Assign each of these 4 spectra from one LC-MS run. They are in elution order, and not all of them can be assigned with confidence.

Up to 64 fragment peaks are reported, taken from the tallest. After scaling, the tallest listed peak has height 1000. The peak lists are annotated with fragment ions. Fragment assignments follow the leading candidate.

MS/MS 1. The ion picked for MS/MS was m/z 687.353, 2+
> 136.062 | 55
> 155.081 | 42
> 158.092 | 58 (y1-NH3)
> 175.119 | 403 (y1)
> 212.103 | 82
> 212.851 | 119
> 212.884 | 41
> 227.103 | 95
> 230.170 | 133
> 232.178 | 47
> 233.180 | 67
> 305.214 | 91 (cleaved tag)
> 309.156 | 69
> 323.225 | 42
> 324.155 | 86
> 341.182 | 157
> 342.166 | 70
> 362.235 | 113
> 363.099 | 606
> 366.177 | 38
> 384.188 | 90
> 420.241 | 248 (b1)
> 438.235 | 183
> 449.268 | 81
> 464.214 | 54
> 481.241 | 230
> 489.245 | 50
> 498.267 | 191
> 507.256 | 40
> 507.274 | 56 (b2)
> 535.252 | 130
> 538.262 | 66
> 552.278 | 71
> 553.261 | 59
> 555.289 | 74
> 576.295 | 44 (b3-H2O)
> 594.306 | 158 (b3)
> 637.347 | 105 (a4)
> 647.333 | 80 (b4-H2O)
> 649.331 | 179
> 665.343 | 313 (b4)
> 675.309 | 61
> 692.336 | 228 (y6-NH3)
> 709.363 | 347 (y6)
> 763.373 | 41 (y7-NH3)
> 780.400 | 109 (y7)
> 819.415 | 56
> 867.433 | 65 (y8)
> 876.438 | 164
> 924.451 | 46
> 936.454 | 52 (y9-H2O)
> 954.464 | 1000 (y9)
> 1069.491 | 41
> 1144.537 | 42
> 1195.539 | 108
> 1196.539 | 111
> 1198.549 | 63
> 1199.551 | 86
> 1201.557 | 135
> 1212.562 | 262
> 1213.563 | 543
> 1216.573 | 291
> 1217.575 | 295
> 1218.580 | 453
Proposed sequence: [TMTpro]-DSSAGLSNYR
Confidence: tentative, 50%
Not ruled out: [TMTpro]-DSASGLSNYR - doubtful, 5%

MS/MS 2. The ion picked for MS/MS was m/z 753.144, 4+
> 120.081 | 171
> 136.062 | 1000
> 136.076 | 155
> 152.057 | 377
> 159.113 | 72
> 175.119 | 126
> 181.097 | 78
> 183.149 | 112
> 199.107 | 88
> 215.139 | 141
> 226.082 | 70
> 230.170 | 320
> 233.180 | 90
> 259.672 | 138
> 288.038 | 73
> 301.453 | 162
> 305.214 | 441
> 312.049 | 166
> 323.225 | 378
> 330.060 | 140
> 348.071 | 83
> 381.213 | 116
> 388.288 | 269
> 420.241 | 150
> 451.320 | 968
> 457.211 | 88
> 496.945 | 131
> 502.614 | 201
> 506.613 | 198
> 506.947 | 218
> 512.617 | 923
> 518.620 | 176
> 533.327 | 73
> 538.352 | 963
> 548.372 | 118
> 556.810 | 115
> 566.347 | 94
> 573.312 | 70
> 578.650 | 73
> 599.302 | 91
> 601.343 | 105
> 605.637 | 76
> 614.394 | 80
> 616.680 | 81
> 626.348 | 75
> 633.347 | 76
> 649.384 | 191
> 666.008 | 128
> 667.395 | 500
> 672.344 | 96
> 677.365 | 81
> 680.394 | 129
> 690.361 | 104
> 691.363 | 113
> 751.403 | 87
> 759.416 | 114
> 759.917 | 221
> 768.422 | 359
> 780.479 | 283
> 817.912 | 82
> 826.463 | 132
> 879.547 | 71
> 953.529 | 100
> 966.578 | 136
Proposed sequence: unknown

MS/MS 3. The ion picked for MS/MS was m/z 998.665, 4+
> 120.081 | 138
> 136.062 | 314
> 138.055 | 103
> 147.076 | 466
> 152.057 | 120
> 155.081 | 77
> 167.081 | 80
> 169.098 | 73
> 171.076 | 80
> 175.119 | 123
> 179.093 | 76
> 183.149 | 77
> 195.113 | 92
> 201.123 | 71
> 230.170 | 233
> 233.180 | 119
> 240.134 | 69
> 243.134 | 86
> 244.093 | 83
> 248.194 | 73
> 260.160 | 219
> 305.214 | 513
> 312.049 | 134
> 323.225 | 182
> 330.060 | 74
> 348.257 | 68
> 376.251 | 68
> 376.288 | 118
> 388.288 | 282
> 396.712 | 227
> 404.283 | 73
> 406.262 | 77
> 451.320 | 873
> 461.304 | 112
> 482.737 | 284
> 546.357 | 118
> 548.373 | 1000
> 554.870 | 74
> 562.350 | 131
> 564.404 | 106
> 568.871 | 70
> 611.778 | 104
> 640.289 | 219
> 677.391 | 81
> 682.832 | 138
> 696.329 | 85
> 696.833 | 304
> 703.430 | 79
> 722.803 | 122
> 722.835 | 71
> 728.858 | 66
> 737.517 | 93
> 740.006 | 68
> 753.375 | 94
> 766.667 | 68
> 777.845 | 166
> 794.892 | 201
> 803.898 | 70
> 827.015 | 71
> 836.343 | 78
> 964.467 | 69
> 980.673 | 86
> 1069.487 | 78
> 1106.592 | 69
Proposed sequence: no confident match

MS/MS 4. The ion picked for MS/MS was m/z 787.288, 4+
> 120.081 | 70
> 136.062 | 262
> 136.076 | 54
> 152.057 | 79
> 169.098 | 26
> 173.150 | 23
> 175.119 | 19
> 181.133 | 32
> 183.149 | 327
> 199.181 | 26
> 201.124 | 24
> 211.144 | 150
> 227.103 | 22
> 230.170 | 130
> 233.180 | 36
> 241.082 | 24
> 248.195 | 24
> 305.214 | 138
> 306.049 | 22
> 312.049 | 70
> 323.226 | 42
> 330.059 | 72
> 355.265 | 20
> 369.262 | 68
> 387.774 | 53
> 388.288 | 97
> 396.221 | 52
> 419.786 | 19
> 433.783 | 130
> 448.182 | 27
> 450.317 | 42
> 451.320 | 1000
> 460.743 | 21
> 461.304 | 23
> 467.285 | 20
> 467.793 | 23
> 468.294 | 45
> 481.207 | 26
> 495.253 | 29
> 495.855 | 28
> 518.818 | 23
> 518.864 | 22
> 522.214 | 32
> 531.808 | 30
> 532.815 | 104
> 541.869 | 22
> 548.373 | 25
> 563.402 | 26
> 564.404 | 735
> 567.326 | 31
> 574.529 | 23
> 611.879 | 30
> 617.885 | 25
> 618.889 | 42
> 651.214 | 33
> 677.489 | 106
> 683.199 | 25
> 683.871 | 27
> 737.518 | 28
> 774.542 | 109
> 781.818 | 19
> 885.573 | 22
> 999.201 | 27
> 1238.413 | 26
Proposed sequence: no reliable match

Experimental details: This sample is of Mus musculus origin. Experimental condition: run type: fraction series; material: leukemia cells from xenograft; health: CRLF2-rearranged Ph-like B-cell acute lymphoblastic leukemia; treatment: ruxolitinib in vivo; extract: TiO2 phosphopeptide enrichment; mixed channels: ruxolitinib 0, 3, 7, 28, 56 days in two xenograft models; fraction: 2. Enzymatic digestion was performed using trypsin. Measured on Q Exactive HF (HCD).